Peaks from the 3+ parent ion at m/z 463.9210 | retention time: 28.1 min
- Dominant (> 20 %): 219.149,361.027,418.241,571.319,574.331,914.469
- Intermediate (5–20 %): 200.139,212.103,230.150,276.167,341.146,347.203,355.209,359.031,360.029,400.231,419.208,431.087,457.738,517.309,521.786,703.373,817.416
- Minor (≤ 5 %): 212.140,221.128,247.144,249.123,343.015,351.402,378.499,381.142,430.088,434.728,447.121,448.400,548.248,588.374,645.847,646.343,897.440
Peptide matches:
- VFTKPNEGVAATR, 0.99
Modifications: none
Chemical formula: C61H100N18O19
Error: -0.0 ppm
Intensity explained: 70%
Bonds covered: 11 of 12
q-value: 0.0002
Protein: Glycosyl transferase (CT0216, Q8KFV4)
Protein's organism: Chlorobaculum tepidum
Observed mass: 1388.741 Da
Order not shown by the fragments: T12-R13
Fragment matches:
- y9+, 914.469
- y4+, 418.241
- a2+, 219.149
- y6+, 574.331
- y9++, 457.738
- y8+, 817.416
- internal-TK, 230.150
- y10++, 521.786
- y7+, 703.373
- y3+, 347.203
- y4-H2O+, 400.231
- y5+, 517.309
- internal-PN, 212.103
- y2+, 276.167
- internal-PNE, 341.146
- internal-FT-CO, 221.128
- y9-NH3+, 897.440
- internal-TK-H2O, 212.140
- y12++ isotope, 646.343
- b2+, 247.144
- internal-FT, 249.123
- y12++, 645.847

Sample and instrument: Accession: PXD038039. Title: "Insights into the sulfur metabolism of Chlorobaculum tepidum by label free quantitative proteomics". Sample: Chlorobaculum tepidum TLS. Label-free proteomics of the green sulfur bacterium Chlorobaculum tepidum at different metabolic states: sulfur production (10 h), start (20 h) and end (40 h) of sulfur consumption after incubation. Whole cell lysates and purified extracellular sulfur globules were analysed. Sample details: material: extracellular sulfur globules; time: 20 hours post incubation. Proteolytic enzyme: trypsin. The fragmentation method was HCD.